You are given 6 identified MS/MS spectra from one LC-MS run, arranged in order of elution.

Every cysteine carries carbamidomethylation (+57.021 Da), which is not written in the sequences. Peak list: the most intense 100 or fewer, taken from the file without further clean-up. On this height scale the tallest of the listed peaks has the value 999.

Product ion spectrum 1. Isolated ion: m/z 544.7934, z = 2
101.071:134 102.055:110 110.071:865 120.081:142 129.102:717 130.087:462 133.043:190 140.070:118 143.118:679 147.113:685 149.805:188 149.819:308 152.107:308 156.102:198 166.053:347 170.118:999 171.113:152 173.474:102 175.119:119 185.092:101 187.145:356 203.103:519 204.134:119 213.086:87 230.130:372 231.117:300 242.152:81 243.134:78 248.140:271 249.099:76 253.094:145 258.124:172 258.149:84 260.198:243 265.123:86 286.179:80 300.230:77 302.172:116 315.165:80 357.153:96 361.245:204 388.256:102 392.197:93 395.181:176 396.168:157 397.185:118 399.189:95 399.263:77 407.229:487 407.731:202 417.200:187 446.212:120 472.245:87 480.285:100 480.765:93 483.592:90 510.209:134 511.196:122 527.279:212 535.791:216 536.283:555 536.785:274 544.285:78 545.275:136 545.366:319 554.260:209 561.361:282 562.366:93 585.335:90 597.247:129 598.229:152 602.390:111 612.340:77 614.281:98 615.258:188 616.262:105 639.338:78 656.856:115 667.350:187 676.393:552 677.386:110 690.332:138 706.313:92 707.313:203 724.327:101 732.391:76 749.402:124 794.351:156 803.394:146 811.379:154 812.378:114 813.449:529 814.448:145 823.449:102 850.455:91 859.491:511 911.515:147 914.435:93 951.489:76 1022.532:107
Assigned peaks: 147.113 (y1); 260.198 (y2); 561.361 (y4); 676.393 (y5); 813.449 (y6); 407.229 (y6++); 480.765 (y7++); 615.258 (b5); 129.102 (y1-H2O); 130.087 (y1-NH3); 258.124 (b2-H2O); 395.181 (b3-H2O); 396.168 (b3-NH3); 510.209 (b4-H2O); 511.196 (b4-NH3); 597.247 (b5-H2O); 598.229 (b5-NH3); 811.379 (b6-H2O); 101.071 (a1); 248.140 (a2); 535.791 (p-H2O++); 536.283 (p-NH3++); 399.189 (int(DSK[+86.0368]-H2O)); 417.200 (int(DSK[+86.0368])); 554.260 (int(HDSK[+86.0368])); 110.071 (Imm-H); 120.081 (Imm-F); 407.731 (y6++ 13C); 536.785 (p-NH3++ 13C); 562.366 (y4 13C); 616.262 (b5 13C); 812.378 (b6-H2O 13C); 814.448 (y6 13C)
Putative peptide: QFHDSK[+86.0368]IK (very likely)
Formula: C49H77N13O15
Mass error: +5.5 ppm
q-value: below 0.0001

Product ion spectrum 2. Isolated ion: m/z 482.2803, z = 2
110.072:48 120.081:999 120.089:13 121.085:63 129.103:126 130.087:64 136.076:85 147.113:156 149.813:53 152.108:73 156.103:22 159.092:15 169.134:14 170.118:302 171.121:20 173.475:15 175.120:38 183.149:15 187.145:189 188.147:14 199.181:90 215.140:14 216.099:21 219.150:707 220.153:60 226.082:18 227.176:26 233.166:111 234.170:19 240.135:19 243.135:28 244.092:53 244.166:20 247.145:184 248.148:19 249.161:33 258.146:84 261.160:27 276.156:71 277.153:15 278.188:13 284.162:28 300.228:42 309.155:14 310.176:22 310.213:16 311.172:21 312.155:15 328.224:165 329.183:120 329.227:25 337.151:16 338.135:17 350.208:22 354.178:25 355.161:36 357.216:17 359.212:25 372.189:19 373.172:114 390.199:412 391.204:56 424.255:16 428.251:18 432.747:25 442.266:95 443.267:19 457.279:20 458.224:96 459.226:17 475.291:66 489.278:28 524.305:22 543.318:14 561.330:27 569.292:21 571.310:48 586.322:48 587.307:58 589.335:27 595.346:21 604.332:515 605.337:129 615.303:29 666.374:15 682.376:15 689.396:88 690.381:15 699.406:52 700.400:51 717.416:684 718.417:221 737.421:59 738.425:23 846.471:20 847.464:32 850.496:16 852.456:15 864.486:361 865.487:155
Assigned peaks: 147.113 (y1); 276.156 (y2); 390.199 (y3); 604.332 (y4); 717.416 (y5); 359.212 (y5++); 864.486 (y6); 432.747 (y6++); 247.145 (b2); 129.103 (y1-H2O); 130.087 (y1-NH3); 258.146 (y2-H2O); 372.189 (y3-H2O); 373.172 (y3-NH3); 586.322 (y4-H2O); 587.307 (y4-NH3); 699.406 (y5-H2O); 350.208 (y5-H2O++); 846.471 (y6-H2O); 847.464 (y6-NH3); 219.150 (a2); 216.099 (int(NE-CO)); 226.082 (int(NE-H2O)); 233.166 (int(FL-CO)); 244.092 (int(NE)); 261.160 (int(FL)); 300.228 (int(LK[+86.0368]-CO)); 328.224 (int(LK[+86.0368])); 329.183 (int(K[+86.0368]N)); 442.266 (int(LK[+86.0368]N)); 458.224 (int(K[+86.0368]NE)); 475.291 (int(FLK[+86.0368])); 571.310 (int(LK[+86.0368]NE)); 589.335 (int(FLK[+86.0368]N)); 120.081 (Imm-F); 121.085 (Imm-F 13C); 220.153 (a2 13C); 234.170 (int(FL-CO) 13C); 248.148 (b2 13C); 329.227 (int(LK[+86.0368]) 13C); 391.204 (y3 13C); 443.267 (int(LK[+86.0368]N) 13C); 459.226 (int(K[+86.0368]NE) 13C); 605.337 (y4 13C); 718.417 (y5 13C); 865.487 (y6 13C)
Putative peptide: VFLK[+86.0368]NEK (very likely)
Formula: C45H74N10O13
Mass error: +2.5 ppm
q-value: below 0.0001

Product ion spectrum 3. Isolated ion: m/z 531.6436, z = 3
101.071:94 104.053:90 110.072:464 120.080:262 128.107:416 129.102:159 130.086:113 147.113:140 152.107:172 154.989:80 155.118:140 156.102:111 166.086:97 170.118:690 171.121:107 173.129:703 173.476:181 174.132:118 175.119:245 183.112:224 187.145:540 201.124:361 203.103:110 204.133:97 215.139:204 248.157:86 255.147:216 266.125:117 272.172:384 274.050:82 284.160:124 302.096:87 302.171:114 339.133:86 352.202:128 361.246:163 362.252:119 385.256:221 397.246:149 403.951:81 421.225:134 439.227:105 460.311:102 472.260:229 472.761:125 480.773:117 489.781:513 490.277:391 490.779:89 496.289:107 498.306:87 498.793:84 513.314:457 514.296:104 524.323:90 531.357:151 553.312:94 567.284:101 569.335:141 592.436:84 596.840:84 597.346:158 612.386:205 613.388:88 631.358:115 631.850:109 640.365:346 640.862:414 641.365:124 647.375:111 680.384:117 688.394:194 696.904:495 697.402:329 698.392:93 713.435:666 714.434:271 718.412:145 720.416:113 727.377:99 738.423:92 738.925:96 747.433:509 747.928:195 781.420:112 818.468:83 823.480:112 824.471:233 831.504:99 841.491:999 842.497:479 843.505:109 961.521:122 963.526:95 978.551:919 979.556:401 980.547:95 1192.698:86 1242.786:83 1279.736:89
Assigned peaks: 175.119 (y1); 272.172 (y2); 385.256 (y3); 513.314 (y4); 612.386 (y5); 713.435 (y6); 841.491 (y7); 978.551 (y8); 489.781 (y8++); 1192.698 (y9); 596.840 (y9++); 1279.736 (y10); 640.365 (y10++); 696.904 (y11++); 747.433 (y12++); 201.124 (b2); 255.147 (y2-NH3); 496.289 (y4-NH3); 823.480 (y7-H2O); 824.471 (y7-NH3); 961.521 (y8-NH3); 480.773 (y8-H2O++); 631.358 (y10-H2O++); 631.850 (y10-NH3++); 688.394 (y11-NH3++); 738.423 (y12-H2O++); 738.925 (y12-NH3++); 183.112 (b2-H2O); 963.526 (b8-H2O); 173.129 (a2); 187.145 (int(TL-CO)); 215.139 (int(TL)); 266.125 (int(HQ)); 284.160 (int(SK[+86.0368]-H2O)); 302.171 (int(SK[+86.0368])); 352.202 (int(K[+86.0368]H)); 101.071 (Imm-Q); 110.072 (Imm-H); 174.132 (a2 13C); 613.388 (y5 13C); 640.862 (y10++ 13C); 641.365 (y10++ 13C2); 697.402 (y11++ 13C); 714.434 (y6 13C); 747.928 (y12++ 13C); 842.497 (y7 13C); 843.505 (y7 13C2); 979.556 (y8 13C)
Putative peptide: VTLSK[+86.0368]HQTVQLPR (very likely)
Formula: C70H121N21O21
Mass error: +2.7 ppm
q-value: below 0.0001

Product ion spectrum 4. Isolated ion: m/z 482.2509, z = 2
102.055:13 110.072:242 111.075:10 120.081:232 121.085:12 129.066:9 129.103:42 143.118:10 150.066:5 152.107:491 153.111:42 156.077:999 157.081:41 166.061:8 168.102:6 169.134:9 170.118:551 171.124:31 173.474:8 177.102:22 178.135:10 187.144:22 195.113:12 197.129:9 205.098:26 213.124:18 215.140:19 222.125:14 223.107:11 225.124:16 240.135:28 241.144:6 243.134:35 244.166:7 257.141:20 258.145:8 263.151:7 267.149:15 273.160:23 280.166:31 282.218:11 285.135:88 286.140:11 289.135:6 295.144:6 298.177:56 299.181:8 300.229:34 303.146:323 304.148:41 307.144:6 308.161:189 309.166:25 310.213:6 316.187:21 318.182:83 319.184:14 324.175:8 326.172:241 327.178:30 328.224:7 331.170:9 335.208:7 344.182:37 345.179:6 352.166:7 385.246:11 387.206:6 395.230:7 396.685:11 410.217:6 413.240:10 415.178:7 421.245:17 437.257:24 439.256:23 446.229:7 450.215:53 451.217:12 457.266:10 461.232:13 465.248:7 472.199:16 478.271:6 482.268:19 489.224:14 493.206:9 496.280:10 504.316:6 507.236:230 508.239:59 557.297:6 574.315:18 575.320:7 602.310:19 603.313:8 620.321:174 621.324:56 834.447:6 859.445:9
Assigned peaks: 156.077 (y1); 303.146 (y2); 450.215 (y3); 507.236 (y4); 620.321 (y5); 834.447 (y6); 344.182 (b2); 457.266 (b3); 285.135 (y2-H2O); 489.224 (y4-H2O); 326.172 (b2-H2O); 439.256 (b3-H2O); 496.280 (b4-H2O); 102.055 (a1); 316.187 (a2); 177.102 (int(GF-CO)); 205.098 (int(GF)); 267.149 (int(FF-CO)); 295.144 (int(FF)); 300.229 (int(K[+86.0368]L-CO)); 318.182 (int(LGF)); 328.224 (int(K[+86.0368]L)); 352.166 (int(GFF)); 385.246 (int(K[+86.0368]LG)); 465.248 (int(LGFF)); 110.072 (Imm-H); 120.081 (Imm-F); 111.075 (Imm-H 13C); 121.085 (Imm-F 13C); 157.081 (y1 13C); 286.140 (y2-H2O 13C); 304.148 (y2 13C); 319.184 (int(LGF) 13C); 327.178 (b2-H2O 13C); 451.217 (y3 13C); 508.239 (y4 13C); 621.324 (y5 13C)
Putative peptide: EK[+86.0368]LGFFH (very likely)
Formula: C47H66N10O12
Mass error: +1.1 ppm
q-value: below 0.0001

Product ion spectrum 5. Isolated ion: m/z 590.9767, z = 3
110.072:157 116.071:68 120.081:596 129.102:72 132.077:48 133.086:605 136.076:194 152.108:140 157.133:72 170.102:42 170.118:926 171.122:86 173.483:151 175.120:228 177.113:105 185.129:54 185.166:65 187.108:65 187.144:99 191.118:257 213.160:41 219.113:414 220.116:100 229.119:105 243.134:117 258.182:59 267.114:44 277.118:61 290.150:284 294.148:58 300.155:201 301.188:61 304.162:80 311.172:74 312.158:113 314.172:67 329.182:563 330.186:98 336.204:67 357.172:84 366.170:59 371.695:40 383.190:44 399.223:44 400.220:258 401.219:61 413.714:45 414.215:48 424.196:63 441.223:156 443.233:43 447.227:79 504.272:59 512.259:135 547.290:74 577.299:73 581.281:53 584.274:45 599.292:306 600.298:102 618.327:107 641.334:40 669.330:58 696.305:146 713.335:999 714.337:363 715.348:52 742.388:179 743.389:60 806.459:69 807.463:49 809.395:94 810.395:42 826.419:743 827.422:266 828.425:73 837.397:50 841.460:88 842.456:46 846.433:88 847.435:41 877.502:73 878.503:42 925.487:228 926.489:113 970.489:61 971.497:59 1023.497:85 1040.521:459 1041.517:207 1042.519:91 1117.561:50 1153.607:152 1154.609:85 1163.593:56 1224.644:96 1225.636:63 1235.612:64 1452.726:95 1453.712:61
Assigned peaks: 175.120 (y1); 304.162 (y2); 441.223 (y3); 512.259 (y4); 599.292 (y5); 713.335 (y6); 357.172 (y6++); 826.419 (y7); 413.714 (y7++); 925.487 (y8); 1040.521 (y9); 1153.607 (y10); 577.299 (y10++); 1224.644 (y11); 329.182 (b2); 400.220 (b3); 547.290 (b4); 618.327 (b5); 846.433 (b7); 424.196 (y3-NH3); 581.281 (y5-H2O); 696.305 (y6-NH3); 809.395 (y7-NH3); 1023.497 (y9-NH3); 311.172 (b2-H2O); 312.158 (b2-NH3); 383.190 (b3-NH3); 301.188 (a2); 157.133 (int(AL-CO)); 185.129 (int(AL)); 185.166 (int(VI-CO)); 191.118 (int(AF-CO)); 213.160 (int(VI)); 219.113 (int(AF)); 229.119 (int(LD)); 290.150 (int(AFA)); 300.155 (int(ALD)); 399.223 (int(ALDV)); 447.227 (int(FALD)); 110.072 (Imm-H); 120.081 (Imm-F); 220.116 (int(AF) 13C); 330.186 (b2 13C); 401.219 (b3 13C); 414.215 (y7++ 13C); 600.298 (y5 13C); 714.337 (y6 13C); 810.395 (y7-NH3 13C); 827.422 (y7 13C); 828.425 (y7 13C2); 847.435 (b7 13C); 926.489 (y8 13C); 1041.517 (y9 13C); 1042.519 (y9 13C2); 1154.609 (y10 13C)
Putative peptide: NK[+86.0368]AFALDVINSAHER (very likely)
Formula: C77H123N23O25
Mass error: +1.3 ppm
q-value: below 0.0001

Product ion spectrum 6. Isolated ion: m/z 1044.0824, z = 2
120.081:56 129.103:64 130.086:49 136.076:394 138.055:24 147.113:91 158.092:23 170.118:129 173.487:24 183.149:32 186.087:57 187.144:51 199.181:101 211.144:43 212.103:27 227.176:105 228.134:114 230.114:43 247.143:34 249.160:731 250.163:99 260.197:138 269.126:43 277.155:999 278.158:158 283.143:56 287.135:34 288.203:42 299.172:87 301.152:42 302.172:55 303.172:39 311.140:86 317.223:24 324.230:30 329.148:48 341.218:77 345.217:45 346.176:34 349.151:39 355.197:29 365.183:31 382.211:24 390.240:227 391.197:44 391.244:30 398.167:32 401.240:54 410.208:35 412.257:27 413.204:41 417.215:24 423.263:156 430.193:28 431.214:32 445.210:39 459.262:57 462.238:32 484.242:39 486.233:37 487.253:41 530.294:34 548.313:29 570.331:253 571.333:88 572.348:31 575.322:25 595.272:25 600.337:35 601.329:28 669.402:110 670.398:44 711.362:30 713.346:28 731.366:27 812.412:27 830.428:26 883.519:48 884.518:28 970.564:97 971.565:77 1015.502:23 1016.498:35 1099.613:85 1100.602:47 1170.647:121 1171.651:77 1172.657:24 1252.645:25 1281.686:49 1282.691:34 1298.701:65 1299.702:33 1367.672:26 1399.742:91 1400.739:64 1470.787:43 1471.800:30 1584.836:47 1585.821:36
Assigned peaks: 147.113 (y1); 260.197 (y2); 423.263 (y3); 570.331 (y4); 669.402 (y5); 970.564 (y7); 1099.613 (y8); 1170.647 (y9); 1298.701 (y10); 1399.742 (y11); 1470.787 (y12); 1584.836 (y13); 277.155 (b2); 390.240 (b3); 129.103 (y1-H2O); 130.086 (y1-NH3); 1281.686 (y10-NH3); 600.337 (b5-NH3); 249.160 (a2); 158.092 (int(NA-CO)); 186.087 (int(NA)); 199.181 (int(LI-CO)); 212.103 (int(TQ-H2O)); 227.176 (int(LI)); 228.134 (int(LN)); 230.114 (int(TQ)); 247.143 (int(VF)); 269.126 (int(NAT-H2O)); 283.143 (int(FY-CO)); 287.135 (int(NAT)); 299.172 (int(LNA)); 301.152 (int(ATQ)); 302.172 (int(SK[+86.0368])); 311.140 (int(FY)); 329.148 (int(QAE)); 341.218 (int(ILN)); 401.240 (int(SK[+86.0368]V)); 410.208 (int(VFY)); 412.257 (int(ILNA)); 413.204 (int(ESK[+86.0368]-H2O)); 430.193 (int(TQAE)); 431.214 (int(ESK[+86.0368])); 548.313 (int(SK[+86.0368]VF)); 120.081 (Imm-F); 136.076 (Imm-Y); 250.163 (a2 13C); 278.158 (b2 13C); 391.244 (b3 13C); 571.333 (y4 13C); 971.565 (y7 13C); 1171.651 (y9 13C); 1172.657 (y9 13C2); 1282.691 (y10-NH3 13C); 1299.702 (y10 13C); 1400.739 (y11 13C); 1471.800 (y12 13C)
Putative peptide: YLILNATQAESK[+86.0368]VFYLK (very likely)
Formula: C99H155N21O28
Mass error: +7.3 ppm
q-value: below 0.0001

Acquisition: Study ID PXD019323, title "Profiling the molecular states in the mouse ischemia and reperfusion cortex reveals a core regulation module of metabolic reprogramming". The sample under study is from Mus musculus. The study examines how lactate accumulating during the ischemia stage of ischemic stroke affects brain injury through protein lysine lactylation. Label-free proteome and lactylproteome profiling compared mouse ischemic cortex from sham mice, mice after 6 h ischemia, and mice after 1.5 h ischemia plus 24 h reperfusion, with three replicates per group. Protease for the digest: trypsin. Instrument and fragmentation method: Q Exactive Plus, HCD.